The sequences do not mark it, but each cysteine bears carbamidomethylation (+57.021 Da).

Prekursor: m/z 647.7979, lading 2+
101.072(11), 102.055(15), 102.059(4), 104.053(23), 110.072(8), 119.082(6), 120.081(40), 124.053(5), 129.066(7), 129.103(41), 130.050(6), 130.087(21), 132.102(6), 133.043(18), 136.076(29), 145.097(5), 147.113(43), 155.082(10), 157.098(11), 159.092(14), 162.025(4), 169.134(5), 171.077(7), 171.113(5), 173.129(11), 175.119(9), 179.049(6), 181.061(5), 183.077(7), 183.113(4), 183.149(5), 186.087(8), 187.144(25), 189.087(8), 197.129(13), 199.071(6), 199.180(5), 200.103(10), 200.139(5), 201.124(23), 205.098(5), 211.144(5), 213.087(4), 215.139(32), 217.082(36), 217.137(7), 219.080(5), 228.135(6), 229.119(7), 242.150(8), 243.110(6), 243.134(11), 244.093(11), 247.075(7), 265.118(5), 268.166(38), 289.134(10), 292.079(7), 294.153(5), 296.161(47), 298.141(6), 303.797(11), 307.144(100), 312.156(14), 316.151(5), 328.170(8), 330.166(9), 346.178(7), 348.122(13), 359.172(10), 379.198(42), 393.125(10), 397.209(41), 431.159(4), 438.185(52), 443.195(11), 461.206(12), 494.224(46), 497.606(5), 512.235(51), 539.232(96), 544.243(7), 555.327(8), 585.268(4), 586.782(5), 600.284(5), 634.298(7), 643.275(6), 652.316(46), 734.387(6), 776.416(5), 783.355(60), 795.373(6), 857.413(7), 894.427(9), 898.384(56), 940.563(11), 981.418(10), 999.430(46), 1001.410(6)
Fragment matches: 147.11 y1; 307.14 y2; 438.19 y3; 539.23 y4; 652.32 y5; 783.36 y6; 898.38 y7; 999.43 y8; 183.08 b2; 296.16 b3; 397.21 b4; 512.24 b5; 643.28 b6; 857.41 b8; 129.10 y1-18; 130.09 y1-17; 289.13 y2-18; 981.42 y8-18; 379.20 b4-18; 494.22 b5-18; 155.08 a2; 268.17 a3; 187.14 internal-IT-28; 189.09 internal-TD-28; 197.13 internal-IT-18; 199.07 internal-TD-18; 215.14 internal-IT; 217.08 internal-TD; 219.08 internal-DM-28; 247.08 internal-DM; 292.08 internal-MC; 312.16 internal-ITD-18; 328.17 internal-MLT-18; 330.17 internal-ITD; 346.18 internal-MLT; 348.12 internal-TDM; 393.13 internal-TMC; 461.21 internal-ITDM; 101.07 immonium Q; 104.05 immonium M; 133.04 immonium C(cam)
What it could be:
* [Gln->pyro-Glu]-QAITDMLTMCK - 99%
Mods: cyclisation to pyroglutamate on the N-terminus
Molecular formula: C53H91N13O18S3
Precursor error: +3.5 ppm
Intensity explained: 71%
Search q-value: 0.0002
From protein: Talin-2-like (LOC116304195, A0A6P8IU60)
Position in protein: 2238-2248

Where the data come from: The sample was sourced from Actinia fragacea. Recorded for this sample: extract: SDT buffer protein extract, trypsin digest. Proteins were subjected to digestion with trypsin. MS/MS on Q Exactive HF, fragmentation by HCD.